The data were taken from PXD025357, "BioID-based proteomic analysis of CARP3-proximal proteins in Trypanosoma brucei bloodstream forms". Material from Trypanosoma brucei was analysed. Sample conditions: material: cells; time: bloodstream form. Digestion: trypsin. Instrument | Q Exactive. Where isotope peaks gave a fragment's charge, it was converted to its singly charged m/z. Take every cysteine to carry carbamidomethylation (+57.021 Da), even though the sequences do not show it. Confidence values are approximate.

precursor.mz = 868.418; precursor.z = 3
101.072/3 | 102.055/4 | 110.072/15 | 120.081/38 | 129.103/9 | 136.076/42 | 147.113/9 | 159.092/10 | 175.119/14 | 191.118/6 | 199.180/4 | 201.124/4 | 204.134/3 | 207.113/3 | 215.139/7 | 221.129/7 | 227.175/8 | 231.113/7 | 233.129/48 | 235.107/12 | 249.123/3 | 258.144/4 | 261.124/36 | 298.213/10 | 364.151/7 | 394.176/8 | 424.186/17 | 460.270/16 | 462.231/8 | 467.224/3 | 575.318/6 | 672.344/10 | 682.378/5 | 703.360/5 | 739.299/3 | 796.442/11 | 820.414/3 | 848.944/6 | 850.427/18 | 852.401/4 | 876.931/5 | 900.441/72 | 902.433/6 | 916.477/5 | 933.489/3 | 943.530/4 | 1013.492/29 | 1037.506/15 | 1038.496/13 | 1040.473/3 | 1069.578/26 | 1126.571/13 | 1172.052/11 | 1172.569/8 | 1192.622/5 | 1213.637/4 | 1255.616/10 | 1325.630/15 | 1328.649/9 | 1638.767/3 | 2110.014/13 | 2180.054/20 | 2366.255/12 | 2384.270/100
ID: PYYAEDIINSLTWHPMPDWVR
Posterior probability: 90%
Theoretical neutral mass: 2602.2315 Da | Explained intensity: 41% | Cleavages seen: 9 of 20 | From protein: Uncharacterized protein (Tb09.160.1120, Q38FS5) | Precursor neutral mass: 2602.232 Da | Residues whose order the peaks leave open: P1-Y2, A4-D6, N9-W13, P15-M16, P17-D18, W19-V20
Peak labels: immonium E = 102.055; immonium H = 110.072; immonium Y = 136.076; immonium W = 159.092; y1 = 175.119; a2 = 233.129; b2 = 261.124; int YAE = 364.151; b3 = 424.186; y3 = 460.270; y5 = 672.344; b6 = 739.299; b14++ = 852.401; y7 = 900.441; y8 = 1037.506; y19++ = 1172.052; y13 = 1638.767; y18 = 2180.054